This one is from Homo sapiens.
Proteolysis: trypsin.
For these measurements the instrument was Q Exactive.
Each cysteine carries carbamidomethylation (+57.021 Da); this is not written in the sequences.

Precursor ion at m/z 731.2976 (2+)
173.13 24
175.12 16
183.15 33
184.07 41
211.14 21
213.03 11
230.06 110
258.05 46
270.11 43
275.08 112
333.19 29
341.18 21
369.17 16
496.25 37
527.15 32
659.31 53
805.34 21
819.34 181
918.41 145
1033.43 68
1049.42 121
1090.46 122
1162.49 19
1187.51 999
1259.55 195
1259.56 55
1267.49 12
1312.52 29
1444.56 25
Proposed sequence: CNPGDVCYYASR
How sure: 99%
Lower-ranked matches: none in contention
Mods: only the fixed ones; Intensity explained: 72%; Protein's organism: Homo sapiens; Stretches of unproven order: C1-N2, A10-S11
Annotated peaks:
ion	m/z
y1	175.12
y3	333.19
y4	496.25
y5	659.31
y6	819.34
y7	918.41
y8	1033.43
y9	1090.46
y10	1187.51
b2	275.08
b2-NH3	258.05
b5-NH3	527.15
internal PGD	270.11
internal PGDV	369.17